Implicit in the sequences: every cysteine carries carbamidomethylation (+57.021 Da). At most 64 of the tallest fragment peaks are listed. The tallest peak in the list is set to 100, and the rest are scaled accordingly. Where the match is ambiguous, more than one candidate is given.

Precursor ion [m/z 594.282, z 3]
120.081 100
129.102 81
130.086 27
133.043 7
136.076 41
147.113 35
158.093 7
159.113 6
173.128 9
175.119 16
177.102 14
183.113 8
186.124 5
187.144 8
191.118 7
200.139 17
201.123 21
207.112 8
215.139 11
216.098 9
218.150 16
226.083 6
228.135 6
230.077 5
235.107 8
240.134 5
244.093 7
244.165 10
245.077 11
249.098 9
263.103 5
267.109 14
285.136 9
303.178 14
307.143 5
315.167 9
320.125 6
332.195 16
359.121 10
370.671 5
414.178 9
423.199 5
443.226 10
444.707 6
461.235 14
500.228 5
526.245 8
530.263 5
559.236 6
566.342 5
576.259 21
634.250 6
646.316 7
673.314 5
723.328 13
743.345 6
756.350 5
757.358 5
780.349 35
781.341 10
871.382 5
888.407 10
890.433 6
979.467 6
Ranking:
- MKEHFTNIGFDENAK 0.99
Modified residues: none
Formula: C78H117N21O25S
Monoisotopic mass: 1779.8250 Da
Protein match: Lipoprotein, putative (TDE_2775, Q73J02)
Organism: Treponema denticola
Observed mass: 1779.824 Da
Fragment ions: 120.081 is imm. F, 129.102 is y1-H2O, 780.349 is y7, 147.113 is y1, 130.086 is y1-NH3, 201.123 is y2-NH3, 576.259 is y5, 200.139 is y2-H2O, 218.150 is y2, 332.195 is y3, 461.235 is y4, 267.109 is int EH, 723.328 is y6, 245.077 is int DE, 888.407 is b7, 443.226 is y4-H2O, 359.121 is int DEN, 249.098 is int EH-H2O, 414.178 is int EHF, 315.167 is y3-NH3, 285.136 is int HF, 216.098 is int TN, 235.107 is int FD-CO, 526.245 is b4, 244.093 is int EN, 228.135 is int NI, 226.083 is int EN-H2O, 320.125 is int GFD, 444.707 is b7^2+, 559.236 is y5-NH3, 871.382 is b7-NH3, 673.314 is b5, 263.103 is int FD, 500.228 is int HFTN, 756.350 is b6-H2O

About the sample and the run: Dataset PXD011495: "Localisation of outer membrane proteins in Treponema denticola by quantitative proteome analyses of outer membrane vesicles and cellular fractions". The sample is from Treponema denticola ATCC 35405. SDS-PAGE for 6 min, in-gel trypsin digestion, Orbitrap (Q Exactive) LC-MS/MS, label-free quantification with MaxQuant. Sample details: strain: ATCC 35405. Proteins were subjected to digestion with trypsin. What were the spectra measured on? Q Exactive.